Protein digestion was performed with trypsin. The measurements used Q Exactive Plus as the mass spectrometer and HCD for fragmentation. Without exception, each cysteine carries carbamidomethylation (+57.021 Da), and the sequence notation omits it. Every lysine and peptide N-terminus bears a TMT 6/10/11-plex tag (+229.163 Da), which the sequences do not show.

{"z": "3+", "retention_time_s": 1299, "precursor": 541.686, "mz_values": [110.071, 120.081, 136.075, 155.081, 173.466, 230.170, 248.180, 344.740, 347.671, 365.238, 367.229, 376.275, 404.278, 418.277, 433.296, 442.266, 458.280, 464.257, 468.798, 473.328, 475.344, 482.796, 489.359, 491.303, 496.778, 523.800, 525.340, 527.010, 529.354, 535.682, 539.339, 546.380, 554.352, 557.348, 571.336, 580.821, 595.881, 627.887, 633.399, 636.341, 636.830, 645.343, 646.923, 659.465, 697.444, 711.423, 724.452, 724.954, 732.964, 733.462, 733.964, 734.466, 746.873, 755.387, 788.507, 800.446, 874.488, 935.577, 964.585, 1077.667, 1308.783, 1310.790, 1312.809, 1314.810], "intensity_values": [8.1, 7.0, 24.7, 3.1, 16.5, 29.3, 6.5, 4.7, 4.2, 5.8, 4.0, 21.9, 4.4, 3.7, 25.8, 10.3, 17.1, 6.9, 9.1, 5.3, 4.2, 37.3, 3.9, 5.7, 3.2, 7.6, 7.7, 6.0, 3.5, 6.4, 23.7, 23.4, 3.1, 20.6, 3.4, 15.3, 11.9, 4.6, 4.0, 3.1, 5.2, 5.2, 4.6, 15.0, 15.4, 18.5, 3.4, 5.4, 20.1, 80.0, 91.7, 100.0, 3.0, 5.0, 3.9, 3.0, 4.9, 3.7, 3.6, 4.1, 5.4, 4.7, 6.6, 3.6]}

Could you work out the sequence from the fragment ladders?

Since the precursor at m/z 541.686 has charge 3+, its neutral mass is 1622.036 Da.

y ladder, read from the C-terminal end, beginning with water plus a proton (19.018):
y1 376.275: +357.257 = K(+229.16)
y2 433.296: +57.021 = G
y3 546.380: +113.084 = L/I
y4 659.465: +113.085 = L/I
y5 788.507: +129.042 = E
y6 935.577: +147.070 = F
Remainder from the last y ion to MH+: 687.47 = a gap (could be K(+229.16) + T, after taking off the terminal +229.16, in either order)

Starting from a proton (1.007), the b series reads from the N-terminus:
b? 964.585: +963.578 = residues left unassigned
b? 1077.667: +113.082 = L/I
From the final b ion to the full peptide (MH+, water subtracted): 527.37 = residues left unassigned

From these steps alone: <gap 687.47>FELLGK. L = Leu or Ile.

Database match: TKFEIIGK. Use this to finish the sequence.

687.47: [TMT6plex]-TK[TMT6plex], 687.469 by calculation
The peptide's calculated mass is 1622.038 Da.

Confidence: 0.99
Marked peaks: Imm-F at 120.081, intact tag at 230.170, b2^2 at 344.740, y1 at 376.275, b3^2 at 418.277, y2 at 433.296, b4^2 at 482.796, y3-NH3 at 529.354, precursor-H2O^3 at 535.682, b5^2 at 539.339, y3 at 546.380, b6^2 at 595.881, y7^2 at 646.923, y4 at 659.465, y5 at 788.507, y6 at 935.577, b4 at 964.585, b5 at 1077.667